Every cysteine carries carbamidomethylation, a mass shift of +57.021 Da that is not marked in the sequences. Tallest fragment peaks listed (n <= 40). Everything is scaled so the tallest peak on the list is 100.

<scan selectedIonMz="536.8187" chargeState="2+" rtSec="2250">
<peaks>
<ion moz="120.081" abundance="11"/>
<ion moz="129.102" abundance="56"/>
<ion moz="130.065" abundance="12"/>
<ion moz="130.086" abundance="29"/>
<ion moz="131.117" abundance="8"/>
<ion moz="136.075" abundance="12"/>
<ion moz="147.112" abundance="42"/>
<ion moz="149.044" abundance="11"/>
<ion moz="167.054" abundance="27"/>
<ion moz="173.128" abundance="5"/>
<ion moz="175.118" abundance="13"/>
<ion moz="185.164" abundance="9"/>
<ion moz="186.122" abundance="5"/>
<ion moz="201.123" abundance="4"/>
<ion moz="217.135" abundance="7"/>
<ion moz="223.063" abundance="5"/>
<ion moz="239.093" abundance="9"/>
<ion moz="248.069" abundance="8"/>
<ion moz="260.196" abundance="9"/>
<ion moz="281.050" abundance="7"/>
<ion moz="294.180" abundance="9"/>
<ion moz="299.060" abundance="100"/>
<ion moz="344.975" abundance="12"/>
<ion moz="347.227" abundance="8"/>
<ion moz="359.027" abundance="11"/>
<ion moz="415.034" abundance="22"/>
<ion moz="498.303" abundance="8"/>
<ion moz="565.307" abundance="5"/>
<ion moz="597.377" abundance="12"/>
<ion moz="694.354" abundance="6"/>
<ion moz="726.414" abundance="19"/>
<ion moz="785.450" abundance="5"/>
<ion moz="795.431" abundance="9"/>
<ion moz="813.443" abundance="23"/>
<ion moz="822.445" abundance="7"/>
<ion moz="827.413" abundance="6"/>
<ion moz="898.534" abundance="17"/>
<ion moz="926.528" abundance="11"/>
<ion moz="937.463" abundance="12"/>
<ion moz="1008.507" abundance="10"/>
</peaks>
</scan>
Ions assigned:
* 147.112 = y1
* 260.196 = y2
* 347.227 = y3
* 498.303 = b4
* 726.414 = b6
* 813.443 = b7
* 926.528 = b8
* 129.102 = y1-H2O
* 130.086 = y1-NH3
* 795.431 = b7-H2O
* 785.450 = a7
* 898.534 = a8
What it could be:
#1 RVELVESLK (prob. 99%)
Bond coverage: 4 of 8
Source protein: Lipid droplet-regulating VLDL assembly factor AUP1 (Aup1, P70295)
Stretches of unproven order: R1-L4, V5-E6

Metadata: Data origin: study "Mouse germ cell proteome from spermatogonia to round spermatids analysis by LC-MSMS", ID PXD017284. The sample derives from Mus musculus. Digestion of the proteins employed trypsin. Setup: Q Exactive HF, HCD.